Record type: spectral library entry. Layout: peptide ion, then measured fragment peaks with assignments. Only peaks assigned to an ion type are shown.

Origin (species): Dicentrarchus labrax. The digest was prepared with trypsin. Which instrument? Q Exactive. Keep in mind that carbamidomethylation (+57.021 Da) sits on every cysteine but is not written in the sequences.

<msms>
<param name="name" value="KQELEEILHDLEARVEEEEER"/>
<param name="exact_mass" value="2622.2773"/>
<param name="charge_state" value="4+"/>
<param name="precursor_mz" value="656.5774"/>
<productMz>215.14 229.12 239.15 240.13 241.08 243.13 251.15 253.09 257.16 258.11 259.09 304.16 354.16 371.19 372.18 547.59 562.25 573.77 628.33 691.29 694.83 752.35 757.37 820.88 870.46 877.42 919.40 983.54 998.48 1063.01</productMz>
<relInt>30 11 16 18 12 29 13 15 11 27 25 58 18 15 21 31 17 50 14 15 54 100 39 93 30 52 12 22 12 16</relInt>
<ion>"int. EL-28" "int. DL" "b_2-18" "b_2-17" "int. EE-18" "int. EL" "int. LH" "int. HD" "b_2" "int. QE" "int. EE" "y_2" "int. ELE-18" "int. QEL" "int. ELE" "y_13^3" "y_4" "y_9^2" "b_5" "y_5" "y_11^2" "y_12^2" "b_6" "y_13^2" "b_7" "y_14^2" "y_7" "b_8" "y_16^2" "y_17^2"</ion>
</msms>
Estimated confidence: 99%